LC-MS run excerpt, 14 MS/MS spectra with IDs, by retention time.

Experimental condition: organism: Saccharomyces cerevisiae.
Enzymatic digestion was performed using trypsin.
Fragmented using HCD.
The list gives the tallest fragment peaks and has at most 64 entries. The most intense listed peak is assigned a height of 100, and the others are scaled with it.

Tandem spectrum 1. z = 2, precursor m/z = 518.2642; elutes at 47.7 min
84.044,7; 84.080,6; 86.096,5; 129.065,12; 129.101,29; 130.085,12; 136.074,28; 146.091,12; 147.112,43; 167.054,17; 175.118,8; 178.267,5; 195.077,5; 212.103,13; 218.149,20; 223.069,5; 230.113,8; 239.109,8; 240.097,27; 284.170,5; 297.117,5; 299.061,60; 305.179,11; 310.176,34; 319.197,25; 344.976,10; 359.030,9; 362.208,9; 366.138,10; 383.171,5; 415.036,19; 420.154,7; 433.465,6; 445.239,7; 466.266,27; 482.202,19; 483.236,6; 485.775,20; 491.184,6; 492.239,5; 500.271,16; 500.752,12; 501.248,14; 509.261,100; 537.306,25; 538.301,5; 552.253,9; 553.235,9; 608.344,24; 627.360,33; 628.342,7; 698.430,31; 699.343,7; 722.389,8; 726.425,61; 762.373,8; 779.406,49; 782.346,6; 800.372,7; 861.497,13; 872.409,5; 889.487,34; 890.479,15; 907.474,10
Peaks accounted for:
y1	147.112
y2	218.149
y3	319.197
y4	466.266
y5	537.306
y6	608.344
y7	722.389
y8	779.406
y9	907.474
y1-H2O	129.101
y1-NH3	130.085
y8-NH3	762.373
b2-NH3	240.097
b3-NH3	297.117
b5-NH3	482.202
b6-H2O	552.253
b6-NH3	553.235
b8-H2O	800.372
p-H2O^2	509.261
Q-NH3 immonium	84.044
K-NH3 immonium	84.080
Sequences that fit:
1. QQGNAAFTAK - confident, 99%
Theoretical neutral mass: 1034.5145 Da

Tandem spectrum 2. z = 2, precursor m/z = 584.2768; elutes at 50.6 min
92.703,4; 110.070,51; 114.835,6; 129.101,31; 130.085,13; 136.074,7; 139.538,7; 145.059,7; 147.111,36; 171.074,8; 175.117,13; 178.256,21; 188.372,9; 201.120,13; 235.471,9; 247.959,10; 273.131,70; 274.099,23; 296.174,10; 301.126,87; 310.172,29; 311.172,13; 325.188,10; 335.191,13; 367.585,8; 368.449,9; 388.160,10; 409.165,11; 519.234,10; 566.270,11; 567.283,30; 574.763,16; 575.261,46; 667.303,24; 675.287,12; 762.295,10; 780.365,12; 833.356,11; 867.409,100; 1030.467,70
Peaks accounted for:
y1	147.111
y3	335.191
y6	667.303
y8	867.409
y9	1030.467
b2	301.126
b3	388.160
b5	675.287
b7	833.356
y1-H2O	129.101
y1-NH3	130.085
a2	273.131
p-H2O^2	575.261
SL internal	201.120
H immonium	110.070
Y immonium	136.074
Sequences that fit:
1. HYSLC[+71.0371]SASTK - fairly confident, 90%

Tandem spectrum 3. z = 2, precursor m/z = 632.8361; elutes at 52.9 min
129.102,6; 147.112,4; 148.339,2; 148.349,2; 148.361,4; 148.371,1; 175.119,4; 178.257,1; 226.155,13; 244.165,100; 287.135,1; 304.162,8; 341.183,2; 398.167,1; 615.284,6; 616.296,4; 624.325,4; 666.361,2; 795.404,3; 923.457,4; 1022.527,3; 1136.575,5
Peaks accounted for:
y1	175.119
y6	666.361
y7	795.404
y8	923.457
y9	1022.527
y10	1136.575
p-NH3^2	624.325
Sequences that fit:
1. KNVQEFTTAAR - fairly confident, 90%
Theoretical neutral mass: 1263.6571 Da

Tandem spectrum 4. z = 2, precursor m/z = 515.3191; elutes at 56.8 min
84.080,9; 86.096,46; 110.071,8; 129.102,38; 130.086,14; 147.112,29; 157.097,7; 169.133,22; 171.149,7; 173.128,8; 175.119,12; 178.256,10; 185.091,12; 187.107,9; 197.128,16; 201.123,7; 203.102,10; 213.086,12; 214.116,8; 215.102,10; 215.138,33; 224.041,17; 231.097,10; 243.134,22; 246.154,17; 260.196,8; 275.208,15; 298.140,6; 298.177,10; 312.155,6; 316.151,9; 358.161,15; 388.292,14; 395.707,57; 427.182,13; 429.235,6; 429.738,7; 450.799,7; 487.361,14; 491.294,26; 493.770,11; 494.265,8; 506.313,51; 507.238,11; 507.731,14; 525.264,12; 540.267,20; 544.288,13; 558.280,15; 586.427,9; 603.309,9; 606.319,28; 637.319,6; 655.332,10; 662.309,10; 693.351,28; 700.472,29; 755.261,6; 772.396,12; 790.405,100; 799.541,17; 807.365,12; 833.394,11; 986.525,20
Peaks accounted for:
y1	147.112
y2	275.208
y3	388.292
y4	487.361
y5	586.427
y6	700.472
y7	799.541
y8^2	450.799
b2	231.097
y1-H2O	129.102
y1-NH3	130.086
b2-H2O	213.086
b3-H2O	312.155
b4-NH3	427.182
b5-H2O	525.264
a2	203.102
p-H2O^2	506.313
K-NH3 immonium	84.080
L/I immonium	86.096
Sequences that fit:
1. ETVNVVLKK - confident, 99%
Theoretical neutral mass: 1028.6230 Da

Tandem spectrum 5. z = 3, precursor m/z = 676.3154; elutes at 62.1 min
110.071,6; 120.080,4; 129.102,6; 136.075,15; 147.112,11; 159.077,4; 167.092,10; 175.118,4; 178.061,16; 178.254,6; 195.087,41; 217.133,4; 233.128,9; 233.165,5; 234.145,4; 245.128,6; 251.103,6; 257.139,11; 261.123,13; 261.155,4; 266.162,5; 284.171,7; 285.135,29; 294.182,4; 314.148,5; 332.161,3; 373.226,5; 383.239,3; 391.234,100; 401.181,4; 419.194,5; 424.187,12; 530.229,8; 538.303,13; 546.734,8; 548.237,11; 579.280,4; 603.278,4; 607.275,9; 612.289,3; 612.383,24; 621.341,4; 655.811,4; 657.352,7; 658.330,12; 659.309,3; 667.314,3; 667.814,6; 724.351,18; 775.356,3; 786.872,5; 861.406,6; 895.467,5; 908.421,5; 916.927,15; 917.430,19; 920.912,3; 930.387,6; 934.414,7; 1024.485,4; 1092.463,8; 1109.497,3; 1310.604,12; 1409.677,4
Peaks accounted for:
y1	147.112
y2	234.145
y5^2	314.148
y6	724.351
y7	861.406
y8	1024.485
y11	1310.604
y11^2	655.811
y12	1409.677
y13^2	786.872
y15^2	916.927
b2	195.087
y1-H2O	129.102
y15-NH3^2	908.421
a2	167.092
PYY internal	424.187
H immonium	110.071
Y immonium	136.075
y15^2+i	917.430
Sequences that fit:
1. GHPYYVGTQYHPEYTSK - confident, 99%
Theoretical neutral mass: 2025.9221 Da

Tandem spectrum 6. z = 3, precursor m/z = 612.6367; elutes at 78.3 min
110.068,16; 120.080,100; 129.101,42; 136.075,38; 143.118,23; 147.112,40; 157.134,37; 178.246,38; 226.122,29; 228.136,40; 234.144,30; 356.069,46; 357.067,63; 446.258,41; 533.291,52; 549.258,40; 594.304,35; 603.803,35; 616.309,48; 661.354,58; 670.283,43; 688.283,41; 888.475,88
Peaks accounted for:
y1	147.112
y4	446.258
y5	533.291
y6	661.354
y9	888.475
y1-H2O	129.101
F immonium	120.080
Sequences that fit:
1. EQC[+71.0371]QGALFGAVQSPTTK - fairly confident, 90%

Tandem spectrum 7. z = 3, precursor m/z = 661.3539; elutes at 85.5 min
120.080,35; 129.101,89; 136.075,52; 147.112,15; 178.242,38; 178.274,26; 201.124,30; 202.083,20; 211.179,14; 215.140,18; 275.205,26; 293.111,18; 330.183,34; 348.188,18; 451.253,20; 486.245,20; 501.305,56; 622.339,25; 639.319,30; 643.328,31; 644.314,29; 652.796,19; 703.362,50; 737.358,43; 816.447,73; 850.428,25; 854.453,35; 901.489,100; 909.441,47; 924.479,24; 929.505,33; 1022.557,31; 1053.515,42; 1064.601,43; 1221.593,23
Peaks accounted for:
y1	147.112
y2	275.205
y4	501.305
y6	703.362
y7	816.447
b8	924.479
b9	1053.515
y1-H2O	129.101
F immonium	120.080
Y immonium	136.075
Sequences that fit:
1. FKEITAAYEILSDPEKK - fairly confident, 90%
Theoretical neutral mass: 1981.0408 Da

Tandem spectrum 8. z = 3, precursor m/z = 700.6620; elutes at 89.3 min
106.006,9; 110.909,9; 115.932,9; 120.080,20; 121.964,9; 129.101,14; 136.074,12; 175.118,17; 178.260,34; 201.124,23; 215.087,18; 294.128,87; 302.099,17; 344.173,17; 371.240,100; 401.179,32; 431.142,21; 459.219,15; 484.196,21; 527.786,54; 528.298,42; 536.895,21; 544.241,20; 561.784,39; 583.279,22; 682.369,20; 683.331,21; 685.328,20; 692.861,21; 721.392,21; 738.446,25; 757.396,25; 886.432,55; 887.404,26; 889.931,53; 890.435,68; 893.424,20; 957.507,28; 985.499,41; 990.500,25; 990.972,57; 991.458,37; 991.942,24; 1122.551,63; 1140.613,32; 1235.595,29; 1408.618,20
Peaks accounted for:
y1	175.118
y3	371.240
y7	757.396
y8	886.432
y9	985.499
y10	1122.551
y10^2	561.784
y16^2	889.931
y6-NH3	683.331
a2	294.128
DDA internal	302.099
DDAE internal	431.142
F immonium	120.080
y16^2+i	890.435
Sequences that fit:
1. C[+71.0371]FDDAEIIHVEGDVDPVR - fairly confident, 90%

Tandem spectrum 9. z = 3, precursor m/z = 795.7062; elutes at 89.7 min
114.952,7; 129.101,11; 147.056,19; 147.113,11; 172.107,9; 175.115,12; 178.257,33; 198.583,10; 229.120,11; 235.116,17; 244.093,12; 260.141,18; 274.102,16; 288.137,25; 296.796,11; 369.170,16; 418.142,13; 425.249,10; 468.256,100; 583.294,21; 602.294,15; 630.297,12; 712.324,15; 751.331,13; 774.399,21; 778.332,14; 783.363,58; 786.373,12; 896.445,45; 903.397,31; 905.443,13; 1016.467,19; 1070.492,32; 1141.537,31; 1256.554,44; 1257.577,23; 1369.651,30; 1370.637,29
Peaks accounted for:
y1	147.113
y4	468.256
y5	583.294
y6	712.324
y7	783.363
y8	896.445
y9	1070.492
y10	1141.537
y11	1256.554
y12	1369.651
b2	288.137
b5	630.297
b8	903.397
b9	1016.467
y1-H2O	129.101
a2	260.141
a5	602.294
LD internal	229.120
DQ internal	244.093
SDA internal	274.102
C[+71.0371]DQ internal	418.142
Sequences that fit:
1. IC[+71.0371]DQVSDAILDAC[+71.0371]LAEDPHSK - fairly confident, 90%

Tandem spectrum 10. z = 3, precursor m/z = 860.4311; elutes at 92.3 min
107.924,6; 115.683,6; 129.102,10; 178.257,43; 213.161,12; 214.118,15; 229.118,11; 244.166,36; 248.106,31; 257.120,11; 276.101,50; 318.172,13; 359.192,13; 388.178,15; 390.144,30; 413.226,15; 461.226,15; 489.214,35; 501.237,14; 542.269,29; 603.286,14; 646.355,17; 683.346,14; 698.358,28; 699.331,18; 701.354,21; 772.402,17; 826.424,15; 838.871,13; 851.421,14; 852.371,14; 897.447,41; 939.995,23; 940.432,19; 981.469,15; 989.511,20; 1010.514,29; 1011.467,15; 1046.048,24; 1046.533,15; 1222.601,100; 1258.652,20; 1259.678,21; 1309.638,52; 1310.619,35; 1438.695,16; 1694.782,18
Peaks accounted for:
y6	698.358
y8	897.447
y9	1010.514
y11	1222.601
y12	1309.638
y15	1694.782
y18^2	989.511
y19^2	1046.048
b2	276.101
b3	390.144
b4	489.214
b6	701.354
b7	772.402
y1-H2O	129.102
y3-NH3	388.178
y11-NH3^2	603.286
b6-H2O	683.346
a2	248.106
VL internal	213.161
NV internal	214.118
DI internal	229.118
Sequences that fit:
1. TC[+71.0371]NVLVAIEQQSPDIAQGVHEEK - fairly confident, 90%

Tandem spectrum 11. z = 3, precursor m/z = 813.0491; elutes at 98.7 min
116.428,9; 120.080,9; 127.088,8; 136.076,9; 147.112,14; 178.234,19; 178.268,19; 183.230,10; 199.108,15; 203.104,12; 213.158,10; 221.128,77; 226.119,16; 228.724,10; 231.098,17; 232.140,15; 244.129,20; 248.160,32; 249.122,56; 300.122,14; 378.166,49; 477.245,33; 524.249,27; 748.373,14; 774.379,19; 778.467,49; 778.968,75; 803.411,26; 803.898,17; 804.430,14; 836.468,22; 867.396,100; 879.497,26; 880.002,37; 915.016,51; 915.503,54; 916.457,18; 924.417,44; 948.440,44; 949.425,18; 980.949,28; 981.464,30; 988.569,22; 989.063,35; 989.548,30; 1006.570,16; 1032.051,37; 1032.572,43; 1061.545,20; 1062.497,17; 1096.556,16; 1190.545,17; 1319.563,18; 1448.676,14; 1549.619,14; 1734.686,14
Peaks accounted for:
y2	232.140
y4	524.249
y6	774.379
y7	948.440
y9	1190.545
y11	1448.676
y14^2	867.396
y15^2	924.417
y16^2	980.949
b2	249.122
b3	378.166
a2	221.128
F immonium	120.080
Y immonium	136.076
Sequences that fit:
1. TFEVINPSTEEEIC[+71.0371]HIYEGR - fairly confident, 90%

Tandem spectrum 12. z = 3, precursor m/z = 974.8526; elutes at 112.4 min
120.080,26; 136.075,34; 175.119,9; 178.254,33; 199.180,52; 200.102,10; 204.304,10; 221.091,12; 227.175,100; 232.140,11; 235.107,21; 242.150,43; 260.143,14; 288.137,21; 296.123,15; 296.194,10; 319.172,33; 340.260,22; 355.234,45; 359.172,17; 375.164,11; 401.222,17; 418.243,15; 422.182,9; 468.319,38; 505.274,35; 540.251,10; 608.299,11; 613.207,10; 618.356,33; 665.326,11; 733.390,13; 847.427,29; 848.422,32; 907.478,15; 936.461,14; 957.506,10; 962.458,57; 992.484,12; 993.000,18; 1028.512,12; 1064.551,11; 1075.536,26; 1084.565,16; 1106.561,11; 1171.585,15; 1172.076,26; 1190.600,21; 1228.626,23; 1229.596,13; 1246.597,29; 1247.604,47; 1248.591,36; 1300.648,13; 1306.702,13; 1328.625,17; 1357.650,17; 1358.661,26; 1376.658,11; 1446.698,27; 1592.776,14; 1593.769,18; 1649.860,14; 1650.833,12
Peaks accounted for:
y3	296.123
y9	936.461
y10	1064.551
y12	1306.702
y15	1649.860
y18^2	992.484
y20^2	1084.565
y21^2	1171.585
b2	227.175
b3	340.260
b4	468.319
y20-H2O^2	1075.536
a2	199.180
LAG internal	242.150
LLQ internal	355.234
LC[+71.0371]L internal	401.222
F immonium	120.080
Y immonium	136.075
Sequences that fit:
1. ILLQLC[+71.0371]LAGNYTLEEIKHVFTGVYGG - fairly confident, 90%
Probably co-isolated: YAFSALFANDNLFAQGNIDNDLSVSGR (3+), giving y1 175.119, y2 232.140, b2 235.107, y3 319.172, y4 418.243, y5 505.274, b5 540.251, y6 618.356, y7 733.390, y8 847.427, y9 962.458, y15 1592.776

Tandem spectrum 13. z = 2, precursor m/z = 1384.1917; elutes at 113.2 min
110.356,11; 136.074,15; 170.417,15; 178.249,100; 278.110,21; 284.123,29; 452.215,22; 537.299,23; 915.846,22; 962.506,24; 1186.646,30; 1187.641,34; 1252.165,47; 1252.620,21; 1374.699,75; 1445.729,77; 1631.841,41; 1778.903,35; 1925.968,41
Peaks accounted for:
y10	1186.646
y12	1374.699
y13	1445.729
y15	1631.841
y16	1778.903
y17	1925.968
b2	278.110
PDA internal	284.123
PDAPA internal	452.215
Y immonium	136.074
y10+i	1187.641
Sequences that fit:
1. NYPDAPAIFFSVAGMSIDENLNLLR - fairly confident, 90%
Theoretical neutral mass: 2766.3687 Da

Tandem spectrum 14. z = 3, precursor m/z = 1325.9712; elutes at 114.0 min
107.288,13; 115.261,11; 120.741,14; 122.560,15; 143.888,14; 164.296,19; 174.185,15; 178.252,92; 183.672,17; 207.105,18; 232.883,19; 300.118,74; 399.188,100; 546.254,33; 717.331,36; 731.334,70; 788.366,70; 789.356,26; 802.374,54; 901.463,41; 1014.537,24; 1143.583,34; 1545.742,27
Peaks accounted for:
y6	717.331
y7	788.366
y8	901.463
y9	1014.537
y10	1143.583
y14	1545.742
b3	300.118
b4	399.188
b5	546.254
b7	731.334
b8	802.374
Sequences that fit:
1. [+42.0106]-AEGVFQGAIGIDLGTTYSC[+71.0371]VATYESSVEIIANEQGNR - fairly confident, 90%